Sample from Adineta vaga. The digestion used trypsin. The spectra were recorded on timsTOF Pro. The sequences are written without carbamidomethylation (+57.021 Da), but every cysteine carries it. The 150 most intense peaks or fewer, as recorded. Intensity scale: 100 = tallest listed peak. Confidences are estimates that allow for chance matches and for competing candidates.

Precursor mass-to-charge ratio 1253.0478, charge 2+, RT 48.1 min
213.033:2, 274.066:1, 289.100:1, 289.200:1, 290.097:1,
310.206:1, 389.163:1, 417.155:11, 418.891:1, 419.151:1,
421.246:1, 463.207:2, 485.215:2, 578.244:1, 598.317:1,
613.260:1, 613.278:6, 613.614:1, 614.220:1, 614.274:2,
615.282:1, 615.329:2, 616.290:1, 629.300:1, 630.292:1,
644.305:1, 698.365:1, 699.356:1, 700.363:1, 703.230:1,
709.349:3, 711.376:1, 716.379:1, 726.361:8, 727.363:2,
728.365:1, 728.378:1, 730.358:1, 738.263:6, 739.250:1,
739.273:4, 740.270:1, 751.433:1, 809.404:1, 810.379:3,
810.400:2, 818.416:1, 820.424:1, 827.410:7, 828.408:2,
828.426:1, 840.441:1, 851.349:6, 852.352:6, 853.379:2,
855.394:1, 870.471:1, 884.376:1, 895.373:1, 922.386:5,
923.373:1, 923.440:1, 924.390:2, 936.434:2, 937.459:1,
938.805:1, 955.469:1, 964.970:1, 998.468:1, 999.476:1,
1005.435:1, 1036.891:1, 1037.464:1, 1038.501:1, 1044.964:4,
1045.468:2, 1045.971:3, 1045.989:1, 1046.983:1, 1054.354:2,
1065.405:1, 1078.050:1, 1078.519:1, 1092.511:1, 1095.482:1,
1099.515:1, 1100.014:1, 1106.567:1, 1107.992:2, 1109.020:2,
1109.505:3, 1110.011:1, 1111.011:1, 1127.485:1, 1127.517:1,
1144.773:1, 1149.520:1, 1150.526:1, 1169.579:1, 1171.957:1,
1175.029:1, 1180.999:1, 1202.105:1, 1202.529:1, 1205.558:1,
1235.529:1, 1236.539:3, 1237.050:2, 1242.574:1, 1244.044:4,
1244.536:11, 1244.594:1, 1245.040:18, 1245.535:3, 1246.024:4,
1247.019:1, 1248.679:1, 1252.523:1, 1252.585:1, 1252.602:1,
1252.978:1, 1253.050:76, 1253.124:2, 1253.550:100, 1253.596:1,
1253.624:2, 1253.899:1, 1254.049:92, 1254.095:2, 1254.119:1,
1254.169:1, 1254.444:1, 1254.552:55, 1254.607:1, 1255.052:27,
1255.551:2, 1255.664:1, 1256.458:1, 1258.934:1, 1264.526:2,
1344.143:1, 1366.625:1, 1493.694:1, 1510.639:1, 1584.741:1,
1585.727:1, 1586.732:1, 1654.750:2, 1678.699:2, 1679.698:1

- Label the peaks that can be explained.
  y3+ +QCR 463.207
y4+ +D 578.244
y5+ +C 738.263
y6+ +L 851.349
y7+ +A 922.386
y9+ +NL 1149.520
y10+ +D 1264.526
y14+ 1678.699
y18++ 1044.964
y19++ +Q 1109.020
b2+ +CQ 289.100
b3+ +Q 417.155
b5+ +PV 613.278
b6+ +L 726.361
b7+ +T 827.410
b9+ +GN 998.468
b10+ +E 1127.517
b15+ 1654.750
b7-H2O+ 809.404
b7-NH3+ 810.379
b10-H2O+ 1109.505
a3+ 389.163
a6+ 698.365
a10+ 1099.515
p-H2O++ 1244.044
p-NH3++ 1244.536
p++ 1253.050
b6+ isotope 727.363
b6+ 2nd isotope 728.365
y5+ isotope 739.273
y5+ 2nd isotope 740.270
b7+ isotope 828.408
b9+ isotope 999.476
y18++ isotope 1045.468
y18++ 2nd isotope 1045.971
y9+ isotope 1150.526
p-NH3++ isotope 1245.040
p-NH3++ 2nd isotope 1245.535
p++ isotope 1253.550
y14+ isotope 1679.698

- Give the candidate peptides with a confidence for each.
  CQQPVLTGNENDNLALCDQCR
Confidence in the match: near certain

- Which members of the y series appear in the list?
  y3, y4, y5, y6, y7, y9, y10, y14, y18 and y19.

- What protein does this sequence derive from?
  RBR-type E3 ubiquitin transferase (B3G3Y7), residues 297 to 317.